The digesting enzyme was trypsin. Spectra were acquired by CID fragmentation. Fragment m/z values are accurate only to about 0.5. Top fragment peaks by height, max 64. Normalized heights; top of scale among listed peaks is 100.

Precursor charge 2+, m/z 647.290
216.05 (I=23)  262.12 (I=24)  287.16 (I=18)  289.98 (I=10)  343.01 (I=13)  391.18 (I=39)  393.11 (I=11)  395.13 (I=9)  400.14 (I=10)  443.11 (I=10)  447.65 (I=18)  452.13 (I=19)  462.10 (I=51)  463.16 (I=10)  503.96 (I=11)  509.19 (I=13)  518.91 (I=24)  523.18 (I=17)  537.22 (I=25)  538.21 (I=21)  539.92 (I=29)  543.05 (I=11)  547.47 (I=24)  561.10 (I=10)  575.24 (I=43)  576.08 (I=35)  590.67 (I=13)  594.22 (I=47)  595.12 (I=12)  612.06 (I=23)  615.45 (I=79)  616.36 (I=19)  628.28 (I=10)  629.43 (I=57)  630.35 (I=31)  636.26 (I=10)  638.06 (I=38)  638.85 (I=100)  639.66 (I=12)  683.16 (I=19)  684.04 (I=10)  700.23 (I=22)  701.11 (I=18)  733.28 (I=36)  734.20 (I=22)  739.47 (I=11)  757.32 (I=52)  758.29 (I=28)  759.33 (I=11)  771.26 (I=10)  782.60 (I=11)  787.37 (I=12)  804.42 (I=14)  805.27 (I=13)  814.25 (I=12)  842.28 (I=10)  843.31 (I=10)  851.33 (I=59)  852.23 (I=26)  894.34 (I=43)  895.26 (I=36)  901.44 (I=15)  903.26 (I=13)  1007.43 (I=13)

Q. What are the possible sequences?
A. EAC[Carbamidomethyl]EASALAESR (0.99)

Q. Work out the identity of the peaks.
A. [(262.12, "y2"), (343.01, "b3-18"), (391.18, "y3"), (462.10, "y4"), (463.16, "y4 M+1"), (543.05, "b5-18"), (561.10, "b5"), (575.24, "y5"), (628.28, "y6-18"), (638.06, "parent-18^2+"), (733.28, "y7"), (734.20, "y7 M+1"), (787.37, "y8-17"), (804.42, "y8"), (814.25, "b8-18"), (903.26, "b9")]

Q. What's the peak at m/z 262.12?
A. Identity of m/z 262.12: y2 - the last 2 residues (SR), charge 1+.

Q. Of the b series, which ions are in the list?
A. b5 and b9.

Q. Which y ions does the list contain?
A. y2, y3, y4, y5, y7 and y8.